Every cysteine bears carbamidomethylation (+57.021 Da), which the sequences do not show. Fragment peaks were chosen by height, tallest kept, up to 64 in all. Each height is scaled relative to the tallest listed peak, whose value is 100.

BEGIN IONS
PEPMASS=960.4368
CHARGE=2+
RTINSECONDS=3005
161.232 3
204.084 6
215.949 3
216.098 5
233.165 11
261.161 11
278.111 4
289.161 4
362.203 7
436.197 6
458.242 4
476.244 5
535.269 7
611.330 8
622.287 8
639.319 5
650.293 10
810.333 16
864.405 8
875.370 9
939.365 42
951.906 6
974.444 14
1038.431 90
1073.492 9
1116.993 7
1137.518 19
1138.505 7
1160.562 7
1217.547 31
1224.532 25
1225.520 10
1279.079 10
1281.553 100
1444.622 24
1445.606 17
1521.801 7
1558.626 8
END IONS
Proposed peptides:
#1 LFTNYGSVVECDVM(+15.99)NR (99%)
Modifications: oxidation on M14 | Molecular formula: C81H126N22O28S2 | Bond coverage: 13 of 15 | Observed mass: 1918.859 Da | Residues whose order the peaks leave open: L1-F2, N15-R16
Marked peaks: 1281.553 y11, 1038.431 y8, 939.365 y7, 1224.532 y10, 1444.622 y12, 1137.518 y9, 810.333 y6, 261.161 b2, 233.165 a2, 650.293 y5, 875.370 y7-CH4SO, 622.287 b5-NH3, 535.269 y4, 362.203 b3, 436.197 y3, 951.906 parent-NH3++, 639.319 b5, 216.098 internal TN, 476.244 b4, 289.161 y2, 458.242 b4-H2O, 278.111 internal NY

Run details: Source species: Drosophila melanogaster. The digesting enzyme was trypsin. For these measurements the instrument was Orbitrap Fusion Lumos.